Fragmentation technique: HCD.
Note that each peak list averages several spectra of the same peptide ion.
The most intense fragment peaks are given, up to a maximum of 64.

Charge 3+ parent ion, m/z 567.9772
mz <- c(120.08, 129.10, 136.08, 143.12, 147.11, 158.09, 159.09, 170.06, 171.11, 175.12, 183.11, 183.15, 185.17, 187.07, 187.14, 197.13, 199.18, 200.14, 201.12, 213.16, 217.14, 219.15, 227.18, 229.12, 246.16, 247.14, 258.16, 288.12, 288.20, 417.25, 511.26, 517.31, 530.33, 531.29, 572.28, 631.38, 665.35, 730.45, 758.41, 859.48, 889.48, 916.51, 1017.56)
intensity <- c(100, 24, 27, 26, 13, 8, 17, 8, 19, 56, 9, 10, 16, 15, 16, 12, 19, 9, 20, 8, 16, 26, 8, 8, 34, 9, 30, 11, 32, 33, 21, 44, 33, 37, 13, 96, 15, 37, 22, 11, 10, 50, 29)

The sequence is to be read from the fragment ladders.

Given a precursor m/z of 567.9772 and a charge of 3+, the neutral mass equals 1700.910 Da.

The y series is read from the C-terminus and starts from water plus a proton (19.018):
y1 175.12: +156.10 = R
y2 288.20: +113.08 = L/I
y3 417.25: +129.05 = E
y4 530.33: +113.08 = L/I
y5 631.38: +101.05 = T
y6 730.45: +99.07 = V
y7 859.48: +129.03 = E
y8 916.51: +57.03 = G
y9 1017.56: +101.05 = T
What is left from the last y ion to MH+: 684.36 = a gap that this step does not resolve

From these steps alone: {684.36}TGEVTLELR. L stands for leucine or isoleucine, which have the same mass.

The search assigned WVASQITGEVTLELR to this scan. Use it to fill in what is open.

The gap of 684.36 is WVASQI, calculated 684.360.
Whole peptide: calculated 1700.910 Da, measured 1700.910.

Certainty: 0.99
Assignments:
631.38,y5
175.12,y1
916.51,y8
730.45,y6
530.33,y4
417.25,y3
288.20,y2
258.16,a2
1017.56,y9
143.12,internal VA-CO
201.12,internal VT
171.11,internal VA
159.09,W immonium
187.07,internal GE
572.28,b5
859.48,y7
288.12,internal TGE
183.11,internal VT-H2O
229.12,internal EV
158.09,y1-NH3